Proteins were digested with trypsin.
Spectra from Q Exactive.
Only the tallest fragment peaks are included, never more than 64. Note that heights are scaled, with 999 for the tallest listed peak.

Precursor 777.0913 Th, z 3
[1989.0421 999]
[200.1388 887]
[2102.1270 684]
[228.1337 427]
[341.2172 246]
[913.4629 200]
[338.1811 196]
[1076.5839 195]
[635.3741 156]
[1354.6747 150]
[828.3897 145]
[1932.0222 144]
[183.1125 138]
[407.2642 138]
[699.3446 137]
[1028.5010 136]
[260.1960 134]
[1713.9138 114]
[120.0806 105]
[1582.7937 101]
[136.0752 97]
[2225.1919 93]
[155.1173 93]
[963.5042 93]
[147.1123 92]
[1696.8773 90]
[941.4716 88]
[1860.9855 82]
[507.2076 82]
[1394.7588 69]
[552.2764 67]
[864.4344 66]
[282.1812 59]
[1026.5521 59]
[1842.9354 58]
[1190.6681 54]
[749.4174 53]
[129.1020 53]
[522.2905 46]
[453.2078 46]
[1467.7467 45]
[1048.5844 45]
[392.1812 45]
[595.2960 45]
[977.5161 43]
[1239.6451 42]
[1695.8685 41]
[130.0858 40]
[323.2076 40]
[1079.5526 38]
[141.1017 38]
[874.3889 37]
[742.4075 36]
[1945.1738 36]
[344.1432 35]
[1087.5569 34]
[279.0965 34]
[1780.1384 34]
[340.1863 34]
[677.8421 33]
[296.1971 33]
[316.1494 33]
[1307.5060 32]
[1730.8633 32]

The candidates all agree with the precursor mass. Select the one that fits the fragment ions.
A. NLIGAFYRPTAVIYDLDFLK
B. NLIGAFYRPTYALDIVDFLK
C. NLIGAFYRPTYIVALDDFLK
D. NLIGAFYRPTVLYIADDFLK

Answer: A
Counting the matched b and y ions gives 15 for A, 12 for B, 12 for C and 12 for D.

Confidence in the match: very high
Explained peaks:
120.0806 → F immonium
129.1020 → y1-H2O
130.0858 → y1-NH3
136.0752 → Y immonium
147.1123 → y1
200.1388 → a2
228.1337 → b2
260.1960 → y2
279.0965 → int YD
323.2076 → b3-H2O
341.2172 → b3
344.1432 → int DLD
392.1812 → int IYD
407.2642 → y3
507.2076 → int YDLD
522.2905 → y4
635.3741 → y5
913.4629 → y7
1026.5521 → y8
1394.7588 → y12
1696.8773 → y14-NH3
1713.9138 → y14
1860.9855 → y15
1932.0222 → y16
1989.0421 → y17
2102.1270 → y18